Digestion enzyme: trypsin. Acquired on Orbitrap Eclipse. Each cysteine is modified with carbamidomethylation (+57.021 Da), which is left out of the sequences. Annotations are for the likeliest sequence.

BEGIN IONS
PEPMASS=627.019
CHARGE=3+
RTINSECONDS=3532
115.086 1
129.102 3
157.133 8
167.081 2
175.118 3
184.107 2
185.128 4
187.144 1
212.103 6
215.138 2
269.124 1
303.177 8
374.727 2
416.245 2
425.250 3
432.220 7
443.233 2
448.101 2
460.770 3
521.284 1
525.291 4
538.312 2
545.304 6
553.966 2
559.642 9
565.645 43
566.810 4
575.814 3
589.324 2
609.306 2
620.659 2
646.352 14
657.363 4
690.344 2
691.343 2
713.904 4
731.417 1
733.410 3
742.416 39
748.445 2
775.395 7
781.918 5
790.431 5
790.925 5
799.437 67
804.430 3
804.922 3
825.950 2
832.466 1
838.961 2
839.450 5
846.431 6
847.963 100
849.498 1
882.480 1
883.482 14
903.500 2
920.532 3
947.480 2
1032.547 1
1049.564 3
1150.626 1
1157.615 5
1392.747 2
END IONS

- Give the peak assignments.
  157.13 (a(2)), 175.12 (y(1)), 184.11 (int. PN-CO), 185.13 (b(2)), 187.14 (int. LT-CO), 212.10 (int. PN), 215.14 (int. LT), 269.12 (int. PNG), 303.18 (y(2)), 432.22 (y(3)), 538.31 (int. PNGIR), 545.30 (y(4)), 565.65 (y(15)^3), 589.32 (y(16)^3), 646.35 (y(5)), 657.36 (y(11)^2), 713.90 (y(12)^2), 733.41 (y(13)-H2O^2), 742.42 (y(13)^2), 775.40 (y(6)), 790.43 (y(14)-H2O^2), 790.93 (y(14)-NH3^2), 799.44 (y(14)^2), 838.96 (y(15)-H2O^2), 839.45 (y(15)-NH3^2), 846.43 (y(7)), 847.96 (y(15)^2), 883.48 (y(16)^2), 947.48 (y(8)), 1157.62 (y(10))

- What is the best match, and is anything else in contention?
  IAPNGIRPLTAETIEQR - near certain